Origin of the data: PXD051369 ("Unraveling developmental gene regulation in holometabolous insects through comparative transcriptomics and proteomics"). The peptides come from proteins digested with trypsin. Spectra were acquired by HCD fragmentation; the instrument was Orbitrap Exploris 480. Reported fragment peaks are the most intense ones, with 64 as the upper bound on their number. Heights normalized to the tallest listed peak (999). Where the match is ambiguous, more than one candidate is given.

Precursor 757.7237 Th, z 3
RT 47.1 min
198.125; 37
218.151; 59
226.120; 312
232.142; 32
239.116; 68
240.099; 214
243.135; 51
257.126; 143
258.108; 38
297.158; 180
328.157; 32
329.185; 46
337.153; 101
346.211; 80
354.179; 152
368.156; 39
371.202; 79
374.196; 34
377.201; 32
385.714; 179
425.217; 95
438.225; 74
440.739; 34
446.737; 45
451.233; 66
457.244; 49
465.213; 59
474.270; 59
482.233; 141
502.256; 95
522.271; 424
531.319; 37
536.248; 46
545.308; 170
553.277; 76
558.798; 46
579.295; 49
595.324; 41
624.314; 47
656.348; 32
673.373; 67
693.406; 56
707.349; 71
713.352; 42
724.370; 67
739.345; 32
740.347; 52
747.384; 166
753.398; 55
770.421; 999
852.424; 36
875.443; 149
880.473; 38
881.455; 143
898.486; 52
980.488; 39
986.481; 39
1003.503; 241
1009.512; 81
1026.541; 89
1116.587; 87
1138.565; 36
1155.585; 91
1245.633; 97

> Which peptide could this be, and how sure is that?
APQPQPQQQLEQQPQAQQAK
Estimated confidence: 0.95

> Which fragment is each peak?
198.125 PQ-CO internal; 218.151 y2; 226.120 PQ internal; 240.099 EQ-H2O internal; 243.135 LE internal; 257.126 QQ internal; 258.108 EQ internal; 297.158 b3; 329.185 y3-NH3; 346.211 y3; 354.179 QPQ internal; 377.201 y7-NH3++; 385.714 y7++; 425.217 QPQA internal; 451.233 PQPQ internal; 457.244 y4-NH3; 474.270 y4; 522.271 b5; 545.308 y5; 553.277 PQAQQ internal; 579.295 PQPQQ internal; 595.324 PQQQL internal; 624.314 PQAQQA internal; 673.373 y6; 707.349 PQPQQQ internal; 724.370 PQQQLE internal; 747.384 b7; 753.398 y7-NH3; 770.421 y7; 875.443 b8; 881.455 y8-NH3; 898.486 y8; 986.481 b9-NH3; 1003.503 b9; 1009.512 y9-NH3; 1026.541 y9; 1116.587 b10; 1138.565 y10-NH3; 1155.585 y10; 1245.633 b11